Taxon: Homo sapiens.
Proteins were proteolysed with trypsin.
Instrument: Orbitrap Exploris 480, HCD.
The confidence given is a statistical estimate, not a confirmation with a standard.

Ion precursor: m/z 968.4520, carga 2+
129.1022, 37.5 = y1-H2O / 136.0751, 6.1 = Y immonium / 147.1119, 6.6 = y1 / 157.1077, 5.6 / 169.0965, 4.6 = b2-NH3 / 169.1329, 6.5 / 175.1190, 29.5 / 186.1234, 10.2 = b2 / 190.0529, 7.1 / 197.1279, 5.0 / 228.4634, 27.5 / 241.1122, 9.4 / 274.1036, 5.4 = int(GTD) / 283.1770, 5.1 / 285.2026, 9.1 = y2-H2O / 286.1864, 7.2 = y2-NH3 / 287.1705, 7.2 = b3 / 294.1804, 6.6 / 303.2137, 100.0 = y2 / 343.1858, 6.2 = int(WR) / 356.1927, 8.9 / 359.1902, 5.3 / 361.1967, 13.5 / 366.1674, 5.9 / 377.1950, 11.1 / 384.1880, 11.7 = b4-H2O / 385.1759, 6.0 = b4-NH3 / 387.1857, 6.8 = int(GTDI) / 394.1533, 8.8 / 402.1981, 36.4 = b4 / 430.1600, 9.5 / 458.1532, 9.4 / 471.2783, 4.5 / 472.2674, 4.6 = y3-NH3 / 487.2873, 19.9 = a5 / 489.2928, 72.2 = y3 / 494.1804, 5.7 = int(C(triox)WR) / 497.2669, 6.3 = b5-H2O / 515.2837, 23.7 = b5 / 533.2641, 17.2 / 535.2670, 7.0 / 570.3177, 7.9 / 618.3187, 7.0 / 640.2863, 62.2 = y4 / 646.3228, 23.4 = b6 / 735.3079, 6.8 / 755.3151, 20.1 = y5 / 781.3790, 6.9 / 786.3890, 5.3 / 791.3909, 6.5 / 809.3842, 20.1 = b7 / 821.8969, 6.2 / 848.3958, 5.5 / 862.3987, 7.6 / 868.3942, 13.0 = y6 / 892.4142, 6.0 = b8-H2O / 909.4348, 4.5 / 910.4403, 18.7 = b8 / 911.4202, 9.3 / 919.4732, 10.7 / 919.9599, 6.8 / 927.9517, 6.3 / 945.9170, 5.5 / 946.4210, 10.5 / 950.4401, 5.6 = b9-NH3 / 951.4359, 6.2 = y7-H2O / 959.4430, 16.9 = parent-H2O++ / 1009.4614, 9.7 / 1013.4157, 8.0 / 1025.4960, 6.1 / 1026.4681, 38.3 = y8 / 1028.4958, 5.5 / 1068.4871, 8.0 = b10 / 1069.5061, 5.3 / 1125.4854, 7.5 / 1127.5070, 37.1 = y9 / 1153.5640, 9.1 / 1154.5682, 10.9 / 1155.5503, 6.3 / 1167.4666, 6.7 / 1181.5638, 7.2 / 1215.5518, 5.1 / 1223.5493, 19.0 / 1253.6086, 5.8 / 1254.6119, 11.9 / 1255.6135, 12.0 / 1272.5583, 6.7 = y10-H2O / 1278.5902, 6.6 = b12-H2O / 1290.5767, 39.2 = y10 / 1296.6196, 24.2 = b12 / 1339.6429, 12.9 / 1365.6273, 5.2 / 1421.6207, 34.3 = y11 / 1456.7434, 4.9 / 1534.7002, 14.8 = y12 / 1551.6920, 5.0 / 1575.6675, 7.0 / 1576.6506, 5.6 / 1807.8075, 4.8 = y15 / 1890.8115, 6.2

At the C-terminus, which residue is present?
K, lysine.

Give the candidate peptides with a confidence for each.
KGTDIMYTGTLDC(triox)WRK
Conf.: very likely
Other possibilities: nothing close

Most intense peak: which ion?
The peak at m/z 303.2137 is the ion y2, which here means the last 2 residues (RK), charge 1+.

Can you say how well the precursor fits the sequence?
Since the calculated m/z is 968.4506, the error works out to +1.5 ppm.

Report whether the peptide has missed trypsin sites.
The count is 2, after K1 and R15.

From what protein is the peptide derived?
ADP/ATP translocase 2 (SLC25A5, P05141), residues 245 to 260.